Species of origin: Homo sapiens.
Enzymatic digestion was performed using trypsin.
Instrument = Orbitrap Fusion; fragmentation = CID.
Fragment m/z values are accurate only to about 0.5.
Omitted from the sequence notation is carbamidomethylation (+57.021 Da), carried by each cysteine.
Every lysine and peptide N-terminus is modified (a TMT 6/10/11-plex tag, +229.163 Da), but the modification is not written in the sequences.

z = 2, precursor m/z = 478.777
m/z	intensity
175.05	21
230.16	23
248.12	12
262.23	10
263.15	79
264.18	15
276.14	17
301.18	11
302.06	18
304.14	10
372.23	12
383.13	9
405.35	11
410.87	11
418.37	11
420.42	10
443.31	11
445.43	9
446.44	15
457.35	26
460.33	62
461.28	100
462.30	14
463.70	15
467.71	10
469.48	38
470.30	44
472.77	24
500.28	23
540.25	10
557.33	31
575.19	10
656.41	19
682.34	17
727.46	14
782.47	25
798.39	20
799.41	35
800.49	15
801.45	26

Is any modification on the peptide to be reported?
No, none to report.

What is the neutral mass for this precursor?
Using (m/z − 1.00728) × 2, the mass is 955.539 Da.

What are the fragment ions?
175.05,y(1)
457.35,y(4)
656.41,y(6)
301.18,b(1)
372.23,b(2)
500.28,b(3)
557.33,b(4)
782.47,b(6)
540.25,b(4)-NH3
469.48,prec-H2O^2

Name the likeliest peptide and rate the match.
1) AAQGPQR	95%

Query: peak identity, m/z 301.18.
Assignment for m/z 301.18: b(1), i.e. the first residue (A), charge 1+.

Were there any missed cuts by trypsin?
Zero missed sites.

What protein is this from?
Protein SPT2 homolog (SPTY2D1, Q68D10), residues 568 to 574.